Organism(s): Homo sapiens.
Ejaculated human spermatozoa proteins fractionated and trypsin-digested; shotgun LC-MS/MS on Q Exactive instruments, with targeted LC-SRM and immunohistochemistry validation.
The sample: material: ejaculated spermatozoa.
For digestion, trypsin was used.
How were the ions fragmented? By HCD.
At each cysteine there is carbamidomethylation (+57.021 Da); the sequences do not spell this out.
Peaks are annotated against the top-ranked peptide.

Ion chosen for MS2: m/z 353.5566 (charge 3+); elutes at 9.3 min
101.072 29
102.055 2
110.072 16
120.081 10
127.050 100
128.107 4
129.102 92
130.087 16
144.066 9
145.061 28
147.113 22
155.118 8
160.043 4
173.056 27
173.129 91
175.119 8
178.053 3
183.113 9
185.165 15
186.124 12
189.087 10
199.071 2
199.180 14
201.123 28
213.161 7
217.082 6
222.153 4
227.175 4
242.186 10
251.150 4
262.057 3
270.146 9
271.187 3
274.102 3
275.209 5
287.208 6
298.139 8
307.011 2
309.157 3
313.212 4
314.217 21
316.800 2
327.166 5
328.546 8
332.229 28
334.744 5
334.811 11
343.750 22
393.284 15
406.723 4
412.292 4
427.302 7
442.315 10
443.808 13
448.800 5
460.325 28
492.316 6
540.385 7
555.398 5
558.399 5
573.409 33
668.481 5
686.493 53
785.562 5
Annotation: y1-H2O at 129.102; y6 at 686.493; y5 at 573.409; y3 at 332.229; a2 at 145.061; y4 at 460.325; b2 at 173.056; y1 at 147.113; y6++ at 343.750; y3-H2O at 314.217; y1-NH3 at 130.087; y7++ at 393.284; y8++ at 443.808; y4-H2O at 442.315; internal LKGK at 427.302; y9-H2O++ at 492.316; y5++ at 287.208; y7 at 785.562; y2 at 275.209; y4-NH3++ at 222.153; internal LLKG at 412.292; b3 at 274.102
Proposed sequence: GDTVLLKGKK - 0.99
Modifications: none
Molecular formula: C47H87N13O14
Mass error: -1.5 ppm
Share of listed intensity explained: 47%
Bonds covered: 8 of 9
Taxon: Homo sapiens
Neutral mass: 1057.648 Da
Order taken from the database: G1-D2